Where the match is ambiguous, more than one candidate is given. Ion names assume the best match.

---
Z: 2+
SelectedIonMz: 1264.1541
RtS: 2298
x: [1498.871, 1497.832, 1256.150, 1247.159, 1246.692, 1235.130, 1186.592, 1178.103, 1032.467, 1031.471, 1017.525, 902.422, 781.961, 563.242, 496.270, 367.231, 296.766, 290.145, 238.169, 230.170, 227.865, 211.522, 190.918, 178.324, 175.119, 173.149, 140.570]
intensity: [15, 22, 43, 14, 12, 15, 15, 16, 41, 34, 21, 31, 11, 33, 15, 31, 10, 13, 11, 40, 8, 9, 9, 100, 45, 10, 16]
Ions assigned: 175.119 = y(1) | 230.170 = whole tag | 290.145 = y(2) | 367.231 = b(1) | 496.270 = b(2) | 563.242 = y(5) | 902.422 = y(8) | 1031.471 = y(9) | 1032.467 = y(9) M+1
Candidate sequences:
* (+229.16)-HESGASIK(+229.16)IDEPLEGSEDR, probability 0.90
PTMs: a TMT 6/10/11-plex tag on the N-terminus and a TMT 6/10/11-plex tag on K8; Molecular formula: C101[13C]8H177N27[15N]2O39; Calculated mass: 2526.2968 Da; Mass error: -1.2 ppm; Explained intensity: 44%; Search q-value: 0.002; Organism: Homo sapiens; Neutral mass: 2526.294 Da

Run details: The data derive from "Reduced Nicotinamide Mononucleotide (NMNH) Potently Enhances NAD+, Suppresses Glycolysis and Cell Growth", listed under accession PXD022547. The sample derives from Homo sapiens. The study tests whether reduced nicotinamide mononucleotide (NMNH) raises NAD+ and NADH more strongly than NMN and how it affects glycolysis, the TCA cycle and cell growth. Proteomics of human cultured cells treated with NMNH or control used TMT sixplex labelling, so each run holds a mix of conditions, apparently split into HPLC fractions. Conditions of this sample: material: cultured cells. Proteolysis: trypsin. Measured on Orbitrap Fusion Lumos (HCD).